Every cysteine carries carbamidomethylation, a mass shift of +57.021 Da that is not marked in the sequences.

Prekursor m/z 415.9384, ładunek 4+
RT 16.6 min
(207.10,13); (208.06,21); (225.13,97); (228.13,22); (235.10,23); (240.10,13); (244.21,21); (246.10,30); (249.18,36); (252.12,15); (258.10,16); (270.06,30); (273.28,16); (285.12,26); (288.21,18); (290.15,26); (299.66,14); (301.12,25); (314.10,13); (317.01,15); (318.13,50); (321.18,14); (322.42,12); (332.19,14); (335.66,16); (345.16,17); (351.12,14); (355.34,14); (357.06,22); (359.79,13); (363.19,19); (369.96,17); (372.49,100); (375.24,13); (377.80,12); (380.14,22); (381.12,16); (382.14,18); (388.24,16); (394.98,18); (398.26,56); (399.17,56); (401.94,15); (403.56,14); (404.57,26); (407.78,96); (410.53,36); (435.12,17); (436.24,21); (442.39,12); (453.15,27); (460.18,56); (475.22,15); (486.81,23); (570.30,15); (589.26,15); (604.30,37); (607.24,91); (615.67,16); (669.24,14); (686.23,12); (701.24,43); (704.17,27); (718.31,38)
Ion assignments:
252.12 → b2
290.15 → y2
321.18 → b3-H2O
453.15 → b4
669.24 → y5
686.23 → b12 2+
Call: NHSNITTSHTYDDR
How sure: 0.90
Modified residues: none
Formula: C67H101N23O27
Precursor error: +0.5 ppm
Bond coverage: 4 of 13
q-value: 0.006
Observed mass: 1659.724 Da

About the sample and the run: Sample species: Bacillus subtilis subsp. subtilis NCIB 3610 = ATCC 6051 = DSM 10. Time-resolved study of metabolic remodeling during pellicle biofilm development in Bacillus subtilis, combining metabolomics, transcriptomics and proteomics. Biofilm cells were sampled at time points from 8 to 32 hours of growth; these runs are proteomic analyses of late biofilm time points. Sample details: strain: NCIB 3610; material: pellicle biofilm cells; time: 32 h. The sample was digested using trypsin. Which fragmentation method? HCD. MS2 resolution: low (0.5 m/z tolerance).